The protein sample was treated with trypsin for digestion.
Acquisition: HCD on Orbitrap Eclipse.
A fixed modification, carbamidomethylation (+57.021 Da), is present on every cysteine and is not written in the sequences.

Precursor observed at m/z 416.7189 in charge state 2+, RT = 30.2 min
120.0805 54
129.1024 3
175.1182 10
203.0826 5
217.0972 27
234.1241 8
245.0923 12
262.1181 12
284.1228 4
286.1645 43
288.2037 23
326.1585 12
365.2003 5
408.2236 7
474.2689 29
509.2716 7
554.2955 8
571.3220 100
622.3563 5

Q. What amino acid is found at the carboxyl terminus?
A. Arginine, symbol R.

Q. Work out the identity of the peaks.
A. 175.1182: y1; 288.2037: y2; 474.2689: y4; 571.3220: y5; 286.1645: y5^2; 262.1181: b2; 554.2955: y5-NH3; 245.0923: b2-NH3; 234.1241: a2; 284.1228: int. PGE; 120.0805: immonium F

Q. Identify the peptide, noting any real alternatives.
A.
1) FNPGELR [very likely]

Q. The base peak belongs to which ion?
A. What appears at m/z 571.3220 is y5, namely the last 5 residues (PGELR), charge 1+.